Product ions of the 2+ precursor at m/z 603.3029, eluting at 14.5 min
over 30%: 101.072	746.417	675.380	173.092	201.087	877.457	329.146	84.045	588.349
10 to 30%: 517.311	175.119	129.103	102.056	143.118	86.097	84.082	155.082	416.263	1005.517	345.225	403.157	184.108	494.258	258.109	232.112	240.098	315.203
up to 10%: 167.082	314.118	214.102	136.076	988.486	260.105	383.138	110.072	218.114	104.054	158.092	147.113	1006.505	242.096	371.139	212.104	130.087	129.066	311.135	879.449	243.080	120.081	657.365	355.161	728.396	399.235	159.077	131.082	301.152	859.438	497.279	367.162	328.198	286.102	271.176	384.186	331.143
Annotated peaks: 175.119 is y1, 345.225 is y3, 416.263 is y4, 517.311 is y5, 588.349 is y6, 675.380 is y7, 746.417 is y8, 877.457 is y9, 1005.517 is y10, 201.087 is b2, 329.146 is b3, 158.092 is y1-17, 271.176 is y2-17, 328.198 is y3-17, 399.235 is y4-17, 657.365 is y7-18, 988.486 is y10-17, 494.258 is y10-18^2+, 311.135 is b3-18, 173.092 is a2, 301.152 is a3, 129.066 is internal-AG, 131.082 is internal-AS-28, 159.077 is internal-AS, 232.112 is internal-QM-28, 240.098 is internal-EQ-18, 258.109 is internal-EQ, 260.105 is internal-QM, 331.143 is internal-QMA, 84.045 is immonium E-18, 86.097 is immonium L/I, 101.072 is immonium Q, 102.056 is immonium E, 104.054 is immonium M
Putative peptide: AEQMASATAGLR (99%)
Mods: none; Elemental formula: C48H84N16O18S; Monoisotopic mass: 1204.5870 Da; Bond coverage: 9 of 11; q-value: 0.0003; Species: Nitrospira moscoviensis; Order not fixed by the main ion series: A1-E2, G10-L11

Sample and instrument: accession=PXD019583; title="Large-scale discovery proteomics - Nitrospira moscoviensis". The biological material was derived from Nitrospira moscoviensis. Experimental condition: strain: M-1; genome: NZ_CP011801.1; material: cells; medium: NOB mineral salts medium with nitrite; setting: membrane bioreactor, steady state; extract: membrane protein fraction (DDM solubilised). Digestion was done with trypsin. Data were collected on Q Exactive.